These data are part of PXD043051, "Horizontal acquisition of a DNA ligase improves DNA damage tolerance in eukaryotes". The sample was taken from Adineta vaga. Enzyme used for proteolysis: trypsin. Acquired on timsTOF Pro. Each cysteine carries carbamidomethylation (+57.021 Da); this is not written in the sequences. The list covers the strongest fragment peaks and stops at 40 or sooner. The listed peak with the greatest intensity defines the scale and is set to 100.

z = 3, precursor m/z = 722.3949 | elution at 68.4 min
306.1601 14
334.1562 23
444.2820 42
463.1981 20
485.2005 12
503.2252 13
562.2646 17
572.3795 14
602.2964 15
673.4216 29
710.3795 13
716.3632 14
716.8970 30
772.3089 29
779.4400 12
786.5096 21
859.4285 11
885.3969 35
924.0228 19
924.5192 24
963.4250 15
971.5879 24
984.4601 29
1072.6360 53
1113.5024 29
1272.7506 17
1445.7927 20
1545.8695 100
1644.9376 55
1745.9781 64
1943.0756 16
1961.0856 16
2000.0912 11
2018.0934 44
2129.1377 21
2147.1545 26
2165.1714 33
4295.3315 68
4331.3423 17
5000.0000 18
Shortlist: {"FGNTTVICSITGQLTKPSLK": "high, 99%"}
Molecular formula: C95H161N25O30S; Calculated monoisotopic mass: 2164.1562 Da; Error: +3.1 ppm; Share of listed intensity explained: 62%; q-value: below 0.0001; Observed mass: 2164.163 Da; Stretches of unproven order: S9-I10, G12-Q13, P17-K20
Peak assignments:
  444.2820 y4
  503.2252 b5-18
  572.3795 y5
  602.2964 b6-18
  673.4216 y6
  716.3632 b7-17
  716.8970 y13^2+
  786.5096 y7
  924.0228 y17^2+
  924.5192 y17^2+ 13C
  963.4250 b9-17
  971.5879 y9
  1072.6360 y10
  1272.7506 y12
  1545.8695 y14
  1644.9376 y15
  1745.9781 y16
  1943.0756 y18-18
  1961.0856 y18
  2000.0912 y19-18
  2018.0934 y19
  2165.1714 parent